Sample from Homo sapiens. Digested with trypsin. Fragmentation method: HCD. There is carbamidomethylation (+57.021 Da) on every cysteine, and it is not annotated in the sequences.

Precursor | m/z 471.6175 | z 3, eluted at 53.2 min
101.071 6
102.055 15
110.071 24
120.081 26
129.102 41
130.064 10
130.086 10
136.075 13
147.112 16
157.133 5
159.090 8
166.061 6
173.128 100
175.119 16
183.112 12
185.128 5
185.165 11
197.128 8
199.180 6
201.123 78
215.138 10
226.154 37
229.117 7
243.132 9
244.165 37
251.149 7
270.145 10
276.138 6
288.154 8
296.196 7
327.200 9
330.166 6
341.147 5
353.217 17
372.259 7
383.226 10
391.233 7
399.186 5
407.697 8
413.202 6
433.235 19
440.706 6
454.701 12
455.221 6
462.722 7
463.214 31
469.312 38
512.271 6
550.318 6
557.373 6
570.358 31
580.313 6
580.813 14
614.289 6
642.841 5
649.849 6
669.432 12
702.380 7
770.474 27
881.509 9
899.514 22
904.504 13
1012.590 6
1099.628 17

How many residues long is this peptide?
13 residues.

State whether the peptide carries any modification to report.
The answer is no.

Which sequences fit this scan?
1. ISISLETVTPKPK | very high, 99%

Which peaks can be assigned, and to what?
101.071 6 ?
102.055 15 imm. E
110.071 24 ?
120.081 26 ?
129.102 41 y1-H2O
130.064 10 ?
130.086 10 y1-NH3
136.075 13 ?
147.112 16 y1
157.133 5 ?
159.090 8 ?
166.061 6 ?
173.128 100 a2
175.119 16 ?
183.112 12 b2-H2O
185.128 5 ?
185.165 11 ?
197.128 8 ?
199.180 6 ?
201.123 78 b2
215.138 10 LE-CO internal
226.154 37 y2-H2O
229.117 7 ?
243.132 9 LE internal
244.165 37 y2
251.149 7 ?
270.145 10 SIS-H2O internal
276.138 6 ?
288.154 8 SIS internal
296.196 7 b3-H2O
327.200 9 TPK internal
330.166 6 SLE internal
341.147 5 ?
353.217 17 ?
372.259 7 y3
383.226 10 b4-H2O
391.233 7 ?
399.186 5 ?
407.697 8 ?
413.202 6 ?
433.235 19 ?
440.706 6 ?
454.701 12 ?
455.221 6 ?
462.722 7 ?
463.214 31 ?
469.312 38 y4
512.271 6 ?
550.318 6 y10²⁺
557.373 6 ?
570.358 31 y5
580.313 6 ?
580.813 14 ?
614.289 6 ?
642.841 5 ?
649.849 6 ?
669.432 12 y6
702.380 7 ?
770.474 27 y7
881.509 9 y8-H2O
899.514 22 y8
904.504 13 ?
1012.590 6 ?
1099.628 17 y10

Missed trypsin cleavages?
No site was missed.

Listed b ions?
b2.

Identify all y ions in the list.
y1, y2, y3, y4, y5, y6, y7, y8 and y10.

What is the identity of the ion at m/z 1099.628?
The peak at m/z 1099.628 belongs to y10, i.e. the last 10 residues (SLETVTPKPK), charge 1+.